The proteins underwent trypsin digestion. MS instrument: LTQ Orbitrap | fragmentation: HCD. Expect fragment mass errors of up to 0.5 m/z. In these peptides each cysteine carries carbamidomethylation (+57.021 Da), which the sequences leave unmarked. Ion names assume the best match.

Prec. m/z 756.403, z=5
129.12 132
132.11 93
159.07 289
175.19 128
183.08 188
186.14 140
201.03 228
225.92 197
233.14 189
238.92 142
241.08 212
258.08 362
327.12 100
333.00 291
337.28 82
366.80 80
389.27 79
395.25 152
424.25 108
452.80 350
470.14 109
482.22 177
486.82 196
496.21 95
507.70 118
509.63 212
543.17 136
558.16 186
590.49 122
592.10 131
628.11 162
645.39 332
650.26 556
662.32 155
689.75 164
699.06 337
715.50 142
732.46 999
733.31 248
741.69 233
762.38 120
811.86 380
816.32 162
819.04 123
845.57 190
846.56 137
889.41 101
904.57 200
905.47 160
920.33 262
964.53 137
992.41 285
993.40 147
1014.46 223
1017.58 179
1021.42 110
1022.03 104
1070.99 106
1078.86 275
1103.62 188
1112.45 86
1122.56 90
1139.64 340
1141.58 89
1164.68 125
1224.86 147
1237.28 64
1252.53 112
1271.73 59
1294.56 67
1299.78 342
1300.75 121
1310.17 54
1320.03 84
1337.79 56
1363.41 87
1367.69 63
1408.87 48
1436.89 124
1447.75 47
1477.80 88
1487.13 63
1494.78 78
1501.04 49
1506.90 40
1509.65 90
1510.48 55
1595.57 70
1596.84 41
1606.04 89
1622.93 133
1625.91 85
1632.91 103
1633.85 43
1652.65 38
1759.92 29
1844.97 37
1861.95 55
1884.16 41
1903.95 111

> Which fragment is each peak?
y6 at 732.46; b11^2 at 650.26; b14^2 at 811.86; a2 at 258.08; b11 at 1299.78; y9 at 1139.64; b12^2 at 699.06; y5 at 645.39; Imm-W at 159.07; y19^2 at 1078.86; y6 iso1 at 733.31; y7 at 845.57; y4 at 482.22; y6-NH3 at 715.50; b14 at 1622.93; y1 at 175.19; b11 iso1 at 1300.75; b21^3 at 762.38; b16^2 at 889.41; y12-NH3 at 1477.80; y6^2 at 366.80; y12 at 1494.78; a11 at 1271.73; y26^2 at 1447.75; b16-NH3 at 1759.92

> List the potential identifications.
WVEKERGGVEEPLLPGVGLTHNQLFFLSYAHVR
Confidence: secure
Next best: -

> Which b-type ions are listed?
b11, b12, b14, b16 and b21.

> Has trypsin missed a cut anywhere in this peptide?
The sequence shows 2: after K4 and R6.